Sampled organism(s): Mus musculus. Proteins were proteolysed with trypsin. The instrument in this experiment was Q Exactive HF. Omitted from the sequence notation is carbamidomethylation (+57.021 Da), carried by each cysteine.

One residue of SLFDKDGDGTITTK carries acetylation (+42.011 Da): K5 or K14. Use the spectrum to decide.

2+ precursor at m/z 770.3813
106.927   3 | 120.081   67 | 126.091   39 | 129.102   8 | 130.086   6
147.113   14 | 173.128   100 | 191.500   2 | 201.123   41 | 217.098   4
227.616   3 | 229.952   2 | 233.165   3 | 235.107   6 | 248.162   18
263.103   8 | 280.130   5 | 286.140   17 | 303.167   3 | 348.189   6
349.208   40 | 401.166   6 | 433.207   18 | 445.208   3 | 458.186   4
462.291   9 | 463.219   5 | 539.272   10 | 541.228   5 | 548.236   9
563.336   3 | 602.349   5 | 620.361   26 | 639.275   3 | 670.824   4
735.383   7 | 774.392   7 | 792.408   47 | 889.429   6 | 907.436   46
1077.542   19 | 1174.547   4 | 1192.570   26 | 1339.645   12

The site of modification is K5; the peptide is SLFDK[Acetyl]DGDGTITTK. Agreement with y3 at 349.208, y8 at 792.408 and y9 at 907.436 is found for K5 but not for K14.

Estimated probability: 0.99
Fragment annotation: 120.081 -> immonium F; 126.091 -> immonium K(ac)-17; 129.102 -> y1-18; 130.086 -> y1-17; 147.113 -> y1; 173.128 -> a2; 201.123 -> b2; 235.107 -> internal FD-28; 248.162 -> y2; 263.103 -> internal FD; 286.140 -> internal DK[Acetyl]; 348.189 -> b3; 349.208 -> y3; 401.166 -> internal DK[Acetyl]D; 433.207 -> internal FDK[Acetyl]; 445.208 -> b4-18; 458.186 -> internal DK[Acetyl]DG; 462.291 -> y4; 463.219 -> b4; 539.272 -> y10^2; 548.236 -> internal FDK[Acetyl]D; 563.336 -> y5; 602.349 -> y6-18; 620.361 -> y6; 735.383 -> y7; 774.392 -> y8-18; 792.408 -> y8; 889.429 -> y9-18; 907.436 -> y9; 1077.542 -> y10; 1192.570 -> y11; 1339.645 -> y12